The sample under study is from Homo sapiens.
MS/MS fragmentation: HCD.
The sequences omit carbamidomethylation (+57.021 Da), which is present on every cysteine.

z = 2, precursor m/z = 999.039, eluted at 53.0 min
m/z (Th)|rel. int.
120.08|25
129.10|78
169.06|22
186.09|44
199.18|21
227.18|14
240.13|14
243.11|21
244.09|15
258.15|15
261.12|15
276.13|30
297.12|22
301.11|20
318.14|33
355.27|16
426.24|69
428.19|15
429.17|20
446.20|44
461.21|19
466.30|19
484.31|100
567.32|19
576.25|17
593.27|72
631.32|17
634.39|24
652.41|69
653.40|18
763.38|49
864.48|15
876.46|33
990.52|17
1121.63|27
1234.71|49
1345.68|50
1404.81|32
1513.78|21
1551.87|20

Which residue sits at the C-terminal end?
Asparagine, i.e. N.

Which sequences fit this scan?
{"LIKEPAPDSGLLGLFQGQN": "99%"}

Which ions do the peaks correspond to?
261.12 y2 | 318.14 y3 | 446.20 y4 | 593.27 y5 | 763.38 y7 | 876.46 y8 | 1345.68 y13 | 1513.78 y15 | 227.18 b2 | 355.27 b3 | 484.31 b4 | 652.41 b6 | 864.48 b8 | 1121.63 b11 | 1234.71 b12 | 1404.81 b14 | 1551.87 b15 | 243.11 y2-H2O | 244.09 y2-NH3 | 301.11 y3-NH3 | 428.19 y4-H2O | 429.17 y4-NH3 | 576.25 y5-NH3 | 466.30 b4-H2O | 634.39 b6-H2O | 199.18 a2 | 990.52 p-NH3^2 | 186.09 internal QG | 240.13 internal KE-H2O | 258.15 internal KE | 276.13 internal FQ | 426.24 internal KEPA | 461.21 internal FQGQ | 120.08 imm F

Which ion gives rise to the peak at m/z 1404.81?
The m/z 1404.81 peak is b14, meaning the first 14 residues (LIKEPAPDSGLLGL), charge 1+.

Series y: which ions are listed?
y2, y3, y4, y5, y7, y8, y13 and y15.